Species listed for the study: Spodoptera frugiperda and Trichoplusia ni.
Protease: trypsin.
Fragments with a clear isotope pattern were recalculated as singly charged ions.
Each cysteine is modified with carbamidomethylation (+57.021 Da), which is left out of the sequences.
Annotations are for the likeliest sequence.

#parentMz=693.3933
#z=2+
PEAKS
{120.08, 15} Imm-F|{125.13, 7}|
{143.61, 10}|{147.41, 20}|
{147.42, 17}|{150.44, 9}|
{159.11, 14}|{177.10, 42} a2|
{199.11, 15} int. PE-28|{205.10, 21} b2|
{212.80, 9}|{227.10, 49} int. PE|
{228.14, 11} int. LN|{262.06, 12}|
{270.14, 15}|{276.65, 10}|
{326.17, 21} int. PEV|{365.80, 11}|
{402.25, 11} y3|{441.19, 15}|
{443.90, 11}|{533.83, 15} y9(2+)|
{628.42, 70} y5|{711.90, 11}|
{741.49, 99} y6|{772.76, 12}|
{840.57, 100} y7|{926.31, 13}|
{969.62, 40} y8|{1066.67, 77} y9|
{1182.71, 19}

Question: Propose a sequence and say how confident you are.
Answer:
1) GFDPEVILLNLR (confidence 0.99)

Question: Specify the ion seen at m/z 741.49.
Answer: m/z 741.49: y6, the last 6 residues (ILLNLR), charge 1+.

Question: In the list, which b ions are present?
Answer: b2.

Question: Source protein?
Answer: ubiquitinyl hydrolase 1 (LOC113503194, A0A7E5WL47, Trichoplusia ni), residues 335 to 346.

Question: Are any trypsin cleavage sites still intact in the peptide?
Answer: Count: 0.